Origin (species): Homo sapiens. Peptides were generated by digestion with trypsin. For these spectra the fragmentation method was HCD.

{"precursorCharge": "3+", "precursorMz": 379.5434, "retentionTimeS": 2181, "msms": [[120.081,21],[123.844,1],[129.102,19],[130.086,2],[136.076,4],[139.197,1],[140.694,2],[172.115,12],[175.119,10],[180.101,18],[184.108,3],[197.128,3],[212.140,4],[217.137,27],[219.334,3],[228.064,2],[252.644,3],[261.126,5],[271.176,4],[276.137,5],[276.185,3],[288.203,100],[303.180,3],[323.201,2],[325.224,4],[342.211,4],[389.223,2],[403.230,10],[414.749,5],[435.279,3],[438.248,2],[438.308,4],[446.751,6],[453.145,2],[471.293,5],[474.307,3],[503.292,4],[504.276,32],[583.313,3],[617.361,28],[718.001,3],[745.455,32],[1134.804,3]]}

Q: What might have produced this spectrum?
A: {"MLM[+15.9949]KITDLR": 0.95}

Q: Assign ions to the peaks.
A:
175.119	y1
217.137	a2
252.644	y4 2+
261.126	int. LM[+15.9949]
271.176	y2-NH3
276.137	int. M[+15.9949]K
288.203	y2
389.223	int. LM[+15.9949]K
403.230	y3
414.749	y7-CH4SO 2+
446.751	y7 2+
471.293	y8-CH4SO 2+
503.292	y8 2+
504.276	y4
617.361	y5
745.455	y6

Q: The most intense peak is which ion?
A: m/z 288.203, ion y2, the last 2 residues (LR), charge 1+.

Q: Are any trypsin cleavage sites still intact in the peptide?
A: It contains 1, located after K4.

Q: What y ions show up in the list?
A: y1, y2, y3, y4, y5, y6, y7 and y8.